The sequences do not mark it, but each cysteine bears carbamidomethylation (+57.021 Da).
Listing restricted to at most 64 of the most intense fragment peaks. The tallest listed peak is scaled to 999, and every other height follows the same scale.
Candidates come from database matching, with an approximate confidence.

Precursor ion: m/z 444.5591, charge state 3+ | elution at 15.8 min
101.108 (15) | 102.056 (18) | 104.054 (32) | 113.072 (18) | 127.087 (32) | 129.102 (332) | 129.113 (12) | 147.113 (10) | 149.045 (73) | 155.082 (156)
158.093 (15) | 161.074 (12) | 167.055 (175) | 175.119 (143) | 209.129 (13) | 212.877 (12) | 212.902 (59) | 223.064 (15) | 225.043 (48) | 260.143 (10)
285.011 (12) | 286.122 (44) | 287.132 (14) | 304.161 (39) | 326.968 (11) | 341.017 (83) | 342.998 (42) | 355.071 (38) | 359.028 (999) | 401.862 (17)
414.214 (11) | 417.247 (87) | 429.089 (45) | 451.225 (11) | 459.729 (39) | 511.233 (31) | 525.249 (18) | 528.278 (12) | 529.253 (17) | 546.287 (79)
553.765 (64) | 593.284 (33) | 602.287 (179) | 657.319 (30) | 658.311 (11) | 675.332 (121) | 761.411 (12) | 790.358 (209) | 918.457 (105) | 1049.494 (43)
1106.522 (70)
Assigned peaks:
175.119: y1+ +R
304.161: y2+ +E
417.247: y3+ +L
209.129: y3++
546.287: y4+ +E
675.332: y5+ +E
790.358: y6+ +D
918.457: y7+ +K
459.729: y7++
1049.494: y8+ +M
525.249: y8++
1106.522: y9+ +G
553.765: y9++
602.287: y10++ +P
401.862: y10+++
414.214: b4+
158.093: y1-NH3+
287.132: y2-NH3+
528.278: y4-H2O+
529.253: y4-NH3+
657.319: y5-H2O+
658.311: y5-NH3+
451.225: y7-NH3++
593.284: y10-H2O++
101.108: a1+
286.122: int PGM
102.056: Imm-E
104.054: Imm-M
129.113: Imm-R
Candidate sequences:
* KPGMKDEELER | very strong
Monoisotopic mass: 1330.6551 Da
Precursor mass error: +0.3 ppm
Intensity explained: 40%
Bonds covered: 10 of 10
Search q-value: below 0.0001
Neutral mass: 1330.655 Da

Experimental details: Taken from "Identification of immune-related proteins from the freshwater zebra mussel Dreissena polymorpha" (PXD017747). Species: Dreissena polymorpha. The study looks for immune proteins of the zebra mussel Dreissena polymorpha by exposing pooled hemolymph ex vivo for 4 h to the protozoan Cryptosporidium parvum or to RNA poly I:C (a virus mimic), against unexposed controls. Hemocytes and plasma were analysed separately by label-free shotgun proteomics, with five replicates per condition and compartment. Digestion was done with trypsin. Mass spectrometer used: Q Exactive HF.